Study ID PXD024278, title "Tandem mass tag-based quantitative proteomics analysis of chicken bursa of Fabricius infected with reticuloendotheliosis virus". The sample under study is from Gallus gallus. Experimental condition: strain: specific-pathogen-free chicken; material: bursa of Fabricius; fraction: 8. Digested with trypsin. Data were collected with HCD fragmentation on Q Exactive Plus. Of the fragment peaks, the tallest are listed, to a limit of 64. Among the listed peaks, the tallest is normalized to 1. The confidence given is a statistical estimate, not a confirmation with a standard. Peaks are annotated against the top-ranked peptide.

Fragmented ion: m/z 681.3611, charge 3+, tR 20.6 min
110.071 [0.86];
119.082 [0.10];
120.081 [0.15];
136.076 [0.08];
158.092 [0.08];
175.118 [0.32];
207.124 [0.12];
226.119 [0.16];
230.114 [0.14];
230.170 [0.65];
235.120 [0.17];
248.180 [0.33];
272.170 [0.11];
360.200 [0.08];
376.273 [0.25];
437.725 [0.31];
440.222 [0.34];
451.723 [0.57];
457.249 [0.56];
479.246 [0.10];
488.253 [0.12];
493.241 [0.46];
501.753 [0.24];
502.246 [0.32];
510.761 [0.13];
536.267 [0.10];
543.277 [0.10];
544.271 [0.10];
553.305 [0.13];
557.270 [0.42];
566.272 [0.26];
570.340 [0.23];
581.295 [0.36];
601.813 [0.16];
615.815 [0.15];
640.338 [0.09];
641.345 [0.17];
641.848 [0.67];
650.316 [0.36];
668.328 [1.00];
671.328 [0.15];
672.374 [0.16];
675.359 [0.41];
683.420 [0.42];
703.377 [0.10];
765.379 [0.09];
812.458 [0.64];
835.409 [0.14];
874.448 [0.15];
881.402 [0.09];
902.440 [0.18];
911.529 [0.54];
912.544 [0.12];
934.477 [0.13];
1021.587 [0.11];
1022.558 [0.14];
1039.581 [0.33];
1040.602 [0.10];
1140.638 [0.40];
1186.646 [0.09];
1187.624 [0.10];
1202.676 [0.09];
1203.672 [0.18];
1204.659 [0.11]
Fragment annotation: Imm-H (110.071), Imm-Y (136.076), y1-NH3 (158.092), y1 (175.118), internal PH-CO (207.124), internal PQ (226.119), internal TQ (230.114), whole tag (230.170), internal PH (235.120), y3 (360.200), y4-NH3 (440.222), b6++ (451.723), y4 (457.249), b7-H2O++ (493.241), b7++ (502.246), a3 (553.305), b8-H2O++ (557.270), b8++ (566.272), y5 (570.340), b3 (581.295), b9++ (615.815), b4-H2O (650.316), b4 (668.328), b10-H2O++ (671.328), precursor-H2O+++ (675.359), y6 (683.420), b5 (765.379), y7 (812.458), a6 (874.448), b6 (902.440), y8 (911.529), b15++ (934.477), y9-H2O (1021.587), y9-NH3 (1022.558), y9 (1039.581), y10 (1140.638)
Candidates:
  [+229.1629]-MGYSPHTQVEILPQGR 0.99
Molecular formula: C87[13C]4H145N24[15N]O26S
Calculated monoisotopic mass: 2041.0618 Da
Mass error: -0.2 ppm
Cleavages seen: 12 of 15
Organism: Gallus gallus
Measured neutral mass: 2041.061 Da
Order taken from the database: M1-Y3, Q14-G15